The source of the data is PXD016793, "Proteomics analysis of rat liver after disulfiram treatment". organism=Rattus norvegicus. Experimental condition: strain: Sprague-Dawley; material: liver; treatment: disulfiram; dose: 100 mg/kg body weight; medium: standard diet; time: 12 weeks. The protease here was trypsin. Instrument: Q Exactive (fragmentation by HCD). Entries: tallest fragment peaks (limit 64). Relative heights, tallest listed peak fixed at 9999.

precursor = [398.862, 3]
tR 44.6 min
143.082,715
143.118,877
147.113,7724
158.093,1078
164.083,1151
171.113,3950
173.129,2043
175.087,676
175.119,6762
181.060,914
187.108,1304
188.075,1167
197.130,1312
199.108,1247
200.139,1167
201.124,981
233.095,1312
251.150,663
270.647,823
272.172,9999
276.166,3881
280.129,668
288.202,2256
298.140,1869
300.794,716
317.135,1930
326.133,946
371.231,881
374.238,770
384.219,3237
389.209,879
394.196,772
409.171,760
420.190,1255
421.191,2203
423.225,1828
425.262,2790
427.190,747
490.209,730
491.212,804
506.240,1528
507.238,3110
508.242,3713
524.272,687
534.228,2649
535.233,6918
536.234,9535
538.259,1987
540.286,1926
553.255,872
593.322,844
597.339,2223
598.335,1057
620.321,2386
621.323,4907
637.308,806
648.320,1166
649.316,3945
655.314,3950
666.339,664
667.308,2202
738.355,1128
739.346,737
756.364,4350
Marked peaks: none made
Matches: unidentified